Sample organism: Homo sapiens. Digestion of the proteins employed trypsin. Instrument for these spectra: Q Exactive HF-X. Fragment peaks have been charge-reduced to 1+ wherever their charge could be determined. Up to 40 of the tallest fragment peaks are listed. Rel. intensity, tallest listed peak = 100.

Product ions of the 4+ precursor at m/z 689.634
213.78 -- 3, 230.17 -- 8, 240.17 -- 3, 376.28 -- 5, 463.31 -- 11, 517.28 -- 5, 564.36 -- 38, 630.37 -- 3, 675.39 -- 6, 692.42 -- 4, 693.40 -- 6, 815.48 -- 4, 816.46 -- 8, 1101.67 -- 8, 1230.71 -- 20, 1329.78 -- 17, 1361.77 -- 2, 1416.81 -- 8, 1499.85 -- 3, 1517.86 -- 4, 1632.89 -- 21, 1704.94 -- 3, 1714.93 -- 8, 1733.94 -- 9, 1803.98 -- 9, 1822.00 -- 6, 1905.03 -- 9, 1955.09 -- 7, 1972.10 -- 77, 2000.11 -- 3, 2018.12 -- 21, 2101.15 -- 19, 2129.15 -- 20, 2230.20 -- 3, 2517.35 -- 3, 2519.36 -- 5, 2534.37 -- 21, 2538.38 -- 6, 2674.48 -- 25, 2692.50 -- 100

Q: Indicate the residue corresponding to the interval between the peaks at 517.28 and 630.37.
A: The distance between the peaks is 113.09, which fits the residue mass of leucine or isoleucine (L/I), 113.08.

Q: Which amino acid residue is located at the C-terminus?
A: K = lysine.

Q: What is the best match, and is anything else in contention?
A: [TMT6plex]-SAELNK[TMT6plex]EVSTNTAM[Oxidation]IQTSK[TMT6plex], 0.99

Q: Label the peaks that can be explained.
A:
tag ion	230.17
y1	376.28
y2	463.31
b3	517.28
y3	564.36
b4	630.37
y4-17	675.39
y4	692.42
b11^2	816.46
b6	1101.67
b7	1230.71
b8	1329.78
b9	1416.81
b10-18	1499.85
b10	1517.86
b12-18	1714.93
b13	1803.98
b15-64	2000.11

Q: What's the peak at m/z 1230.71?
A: The ion b7 accounts for m/z 1230.71: the first 7 residues (SAELNKE), charge 1+.

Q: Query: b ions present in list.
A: b3, b4, b6, b7, b8, b9, b10, b11 and b13.

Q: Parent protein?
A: Keratin, type I cytoskeletal 13 (KRT13, P13646), residues 300 to 318.